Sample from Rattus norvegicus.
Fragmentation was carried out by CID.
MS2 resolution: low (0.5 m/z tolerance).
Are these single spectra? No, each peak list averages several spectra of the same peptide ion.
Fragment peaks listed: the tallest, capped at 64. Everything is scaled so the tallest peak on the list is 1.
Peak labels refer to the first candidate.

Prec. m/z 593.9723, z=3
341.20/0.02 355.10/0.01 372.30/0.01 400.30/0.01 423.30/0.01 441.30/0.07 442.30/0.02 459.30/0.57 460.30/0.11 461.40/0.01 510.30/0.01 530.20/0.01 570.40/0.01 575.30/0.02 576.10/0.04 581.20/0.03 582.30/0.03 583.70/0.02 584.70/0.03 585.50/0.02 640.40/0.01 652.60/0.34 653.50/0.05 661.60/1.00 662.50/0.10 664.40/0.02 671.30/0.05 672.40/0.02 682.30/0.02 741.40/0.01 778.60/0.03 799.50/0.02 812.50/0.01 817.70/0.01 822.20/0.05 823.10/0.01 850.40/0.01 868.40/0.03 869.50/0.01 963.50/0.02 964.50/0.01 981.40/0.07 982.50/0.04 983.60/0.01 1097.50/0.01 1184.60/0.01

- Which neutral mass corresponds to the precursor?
  First m/z − 1.00728, then × 3: 1778.895 Da.

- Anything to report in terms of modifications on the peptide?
  No, none to report.

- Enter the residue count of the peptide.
  Number of residues: 16.

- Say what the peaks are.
  459.30 -> y4, 671.30 -> y6 +PD, 778.60 -> y14++, 822.20 -> y15++ +S, 581.20 -> b6, 868.40 -> b8 +TW, 981.40 -> b9 +L, 661.60 -> b12++ +KPD, 963.50 -> b9-H2O, 652.60 -> b12-H2O++, 460.30 -> y4 13C, 672.40 -> y6 13C, 869.50 -> b8 13C, 964.50 -> b9-H2O 13C, 982.50 -> b9 13C

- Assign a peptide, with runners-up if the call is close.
  1) HSDAVATWLKPDPSQK (prob. 0.99)

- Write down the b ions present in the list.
  b6, b8, b9 and b12.